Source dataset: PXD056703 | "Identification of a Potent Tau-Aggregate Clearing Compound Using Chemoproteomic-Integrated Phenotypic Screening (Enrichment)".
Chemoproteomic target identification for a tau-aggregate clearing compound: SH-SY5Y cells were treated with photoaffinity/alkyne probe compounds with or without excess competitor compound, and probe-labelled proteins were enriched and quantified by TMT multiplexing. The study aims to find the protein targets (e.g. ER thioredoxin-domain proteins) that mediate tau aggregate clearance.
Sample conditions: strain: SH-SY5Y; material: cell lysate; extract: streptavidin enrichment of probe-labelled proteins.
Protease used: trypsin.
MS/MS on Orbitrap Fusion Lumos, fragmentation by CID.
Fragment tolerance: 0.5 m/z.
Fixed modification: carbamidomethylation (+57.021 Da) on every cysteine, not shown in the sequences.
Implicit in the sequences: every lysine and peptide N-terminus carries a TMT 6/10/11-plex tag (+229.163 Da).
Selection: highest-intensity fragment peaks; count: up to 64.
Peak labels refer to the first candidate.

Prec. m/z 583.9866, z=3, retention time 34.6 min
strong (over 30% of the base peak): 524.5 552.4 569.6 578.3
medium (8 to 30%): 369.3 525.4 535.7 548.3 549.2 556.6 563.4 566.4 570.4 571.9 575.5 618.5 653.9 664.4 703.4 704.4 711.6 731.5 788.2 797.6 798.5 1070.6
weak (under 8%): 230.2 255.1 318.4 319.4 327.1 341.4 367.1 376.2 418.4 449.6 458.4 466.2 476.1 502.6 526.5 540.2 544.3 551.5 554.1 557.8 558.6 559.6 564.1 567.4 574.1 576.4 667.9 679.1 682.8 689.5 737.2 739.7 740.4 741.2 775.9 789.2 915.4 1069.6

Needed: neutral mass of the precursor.
Multiplying (m/z − 1.00728) by 3 gives a neutral mass of 1748.938 Da.

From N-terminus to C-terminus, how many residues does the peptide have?
It has 15 residues.

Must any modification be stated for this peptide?
Negative.

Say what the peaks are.
y(7) 703.4, y(9) +PD 915.4, y(11) +PG 1069.6, y(11)^2 535.7, y(14)^2 +PPT 682.8, b(8)^2 524.5, b(10)^2 +TS 618.5, b(11)^2 +V 667.9, b(12)^2 +S 711.6, b(3)-NH3 563.4, b(4)-NH3 664.4, a(3) 552.4, prec-H2O^3 578.3

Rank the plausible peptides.
#1 RPPTPGPDTSVSGPR 99%

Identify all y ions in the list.
y7, y9, y11 and y14.

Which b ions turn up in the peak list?
b8, b10, b11 and b12.

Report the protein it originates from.
Proline-rich protein 36 (PRR36, Q9H6K5), residues 1079 to 1093.